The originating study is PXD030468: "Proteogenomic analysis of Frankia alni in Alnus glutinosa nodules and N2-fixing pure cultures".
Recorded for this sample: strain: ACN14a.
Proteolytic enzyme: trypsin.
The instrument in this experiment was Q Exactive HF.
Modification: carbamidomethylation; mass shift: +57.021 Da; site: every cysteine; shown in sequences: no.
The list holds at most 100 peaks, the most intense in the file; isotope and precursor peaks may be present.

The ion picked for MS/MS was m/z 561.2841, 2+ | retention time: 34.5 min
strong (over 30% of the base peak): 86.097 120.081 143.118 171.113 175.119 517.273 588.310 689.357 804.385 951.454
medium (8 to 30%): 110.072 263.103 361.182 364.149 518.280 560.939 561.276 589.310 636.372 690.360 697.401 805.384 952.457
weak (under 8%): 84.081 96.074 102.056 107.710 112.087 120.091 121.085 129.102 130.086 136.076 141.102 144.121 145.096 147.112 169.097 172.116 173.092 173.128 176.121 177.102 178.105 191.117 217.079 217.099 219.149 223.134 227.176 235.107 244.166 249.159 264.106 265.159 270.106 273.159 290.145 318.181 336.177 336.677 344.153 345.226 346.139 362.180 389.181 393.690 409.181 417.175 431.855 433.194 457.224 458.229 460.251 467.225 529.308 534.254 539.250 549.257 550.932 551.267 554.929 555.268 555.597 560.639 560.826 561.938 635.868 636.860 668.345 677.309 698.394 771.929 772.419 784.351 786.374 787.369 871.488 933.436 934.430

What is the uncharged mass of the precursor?
Evaluating 2 × (m/z − 1.00728) gives 1120.554 Da.

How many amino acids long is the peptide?
Number of residues: 11.

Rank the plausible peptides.
- AVFDTAGVADR (99%)

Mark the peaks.
a(2) (143.118); immonium F (120.081); y(9) (951.454); b(2) (171.113); y(7) (689.357); y(5) (517.273); y(8) (804.385); y(1) (175.119); y(6) (588.310); y(9) isotope (952.457); int. FD (263.103); y(3) (361.182); y(7) isotope (690.360); y(8) isotope (805.384); int. FDT (364.149); y(5) isotope (518.280); y(6) isotope (589.310); int. FD-CO (235.107); y(7)-H2O++ (336.177); int. FDT-H2O (346.139); y(4) (460.251); int. TA (173.092); y(9)-H2O++ (467.225); y(9)-H2O (933.436); y(8)-H2O (786.374); y(8)-H2O++ (393.690); a(2) isotope (144.121); b(2) isotope (172.116); int. FD isotope (264.106); immonium F isotope (121.085); immonium R-NH3 (112.087); b(3) (318.181); y(2) (290.145); int. TA-CO (145.096); y(7)-H2O++ isotope (336.677); y(1) isotope (176.121); y(3)-NH3 (344.153); b(5) (534.254)

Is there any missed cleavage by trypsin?
Zero missed sites.

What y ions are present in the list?
y1, y2, y3, y4, y5, y6, y7, y8 and y9.

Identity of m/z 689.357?
m/z 689.357 is assigned as y(7), that is, the last 7 residues (TAGVADR), charge 1+.